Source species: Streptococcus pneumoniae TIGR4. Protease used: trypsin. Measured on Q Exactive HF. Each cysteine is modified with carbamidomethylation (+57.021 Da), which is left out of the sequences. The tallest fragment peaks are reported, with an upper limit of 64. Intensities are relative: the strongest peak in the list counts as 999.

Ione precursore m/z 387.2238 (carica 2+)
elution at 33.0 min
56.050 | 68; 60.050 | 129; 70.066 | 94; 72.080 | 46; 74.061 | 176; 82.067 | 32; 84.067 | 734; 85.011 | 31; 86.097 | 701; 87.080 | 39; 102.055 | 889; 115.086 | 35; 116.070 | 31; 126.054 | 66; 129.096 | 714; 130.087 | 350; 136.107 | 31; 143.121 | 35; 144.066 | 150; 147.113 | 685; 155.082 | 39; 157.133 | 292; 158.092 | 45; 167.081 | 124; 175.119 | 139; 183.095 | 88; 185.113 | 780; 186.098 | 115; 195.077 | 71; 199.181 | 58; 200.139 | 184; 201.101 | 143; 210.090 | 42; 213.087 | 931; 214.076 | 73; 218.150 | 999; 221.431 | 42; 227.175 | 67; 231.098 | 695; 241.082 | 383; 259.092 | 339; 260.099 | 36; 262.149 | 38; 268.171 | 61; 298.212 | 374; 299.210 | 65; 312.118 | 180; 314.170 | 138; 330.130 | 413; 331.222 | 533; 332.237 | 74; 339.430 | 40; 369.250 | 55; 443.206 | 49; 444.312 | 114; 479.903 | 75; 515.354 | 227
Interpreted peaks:
- 86.097: imm L/I
- 102.055: a(1)
- 130.087: y(1)-NH3
- 147.113: y(1)
- 199.181: II-CO internal
- 200.139: y(2)-H2O
- 218.150: y(2)
- 227.175: II internal
- 231.098: a(2)
- 241.082: b(2)-H2O
- 259.092: b(2)
- 298.212: AII internal
- 312.118: b(3)-H2O
- 314.170: EAI internal
- 330.130: b(3)
- 369.250: AIIA internal
- 444.312: y(4)
- 515.354: y(5)
ID: (ac)-SEAIIAK (prob. 98%)
PTMs: acetylation on the N-terminus | Elemental formula: C34H60N8O12 | Precursor error: -0.0 ppm | Matched intensity: 52% | Source protein: Large ribosomal subunit protein uL10 (rplJ, P66050) | Location: 2-8 | Protein's organism: Streptococcus pneumoniae | Precursor neutral mass: 772.433 Da | Residues the ladder does not order: S1-E2